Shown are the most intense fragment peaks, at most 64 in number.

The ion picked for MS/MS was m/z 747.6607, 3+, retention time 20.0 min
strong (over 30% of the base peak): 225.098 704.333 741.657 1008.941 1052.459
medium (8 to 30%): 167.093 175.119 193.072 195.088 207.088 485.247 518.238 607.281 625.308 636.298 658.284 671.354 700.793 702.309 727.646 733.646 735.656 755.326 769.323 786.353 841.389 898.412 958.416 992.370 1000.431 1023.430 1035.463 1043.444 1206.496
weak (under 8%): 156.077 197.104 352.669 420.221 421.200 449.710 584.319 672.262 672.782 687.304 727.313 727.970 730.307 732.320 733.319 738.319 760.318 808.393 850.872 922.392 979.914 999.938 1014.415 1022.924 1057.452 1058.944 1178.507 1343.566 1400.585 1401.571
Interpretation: HSTSQEGQDTIHGHPGSSSGGR plus a sodium ion in place of a proton (+21.982 Da), site not determined (0.90)
From protein: Filaggrin (FLG, P20930) | Location: 2452-2473 | Organism: Homo sapiens
Peak assignments: y1+ = 175.119, y7+ = 607.281, y8+ = 704.333, y8++ = 352.669, y9+ = 841.389, y9++ = 421.200, y10+ = 898.412, y10++ = 449.710, y11+ = 1035.463, y11++ = 518.238, y13++ = 625.308, y16++ = 786.353, y17++ = 850.872, y19++ = 958.416, y20++ = 1008.941, y21++ = 1052.459, b2+ = 225.098, b9+ = 992.370, b11+ = 1206.496, b12+ = 1343.566, b13+ = 1400.585, b13++ = 700.793, b14++ = 769.323, y8-NH3+ = 687.304, y20-H2O++ = 999.938, y20-NH3++ = 1000.431, y21-H2O++ = 1043.444, b2-H2O+ = 207.088, b14-H2O++ = 760.318, a2+ = 197.104, a11+ = 1178.507, precursor-H2O+++ = 741.657, internal HG-CO = 167.093, internal HG = 195.088

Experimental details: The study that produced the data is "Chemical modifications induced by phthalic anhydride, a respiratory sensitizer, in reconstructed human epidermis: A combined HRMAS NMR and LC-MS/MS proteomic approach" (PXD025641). Sample origin: Homo sapiens. Experimental condition: material: reconstructed human epidermis. The enzyme used for digestion was trypsin. The data come from Q Exactive HF.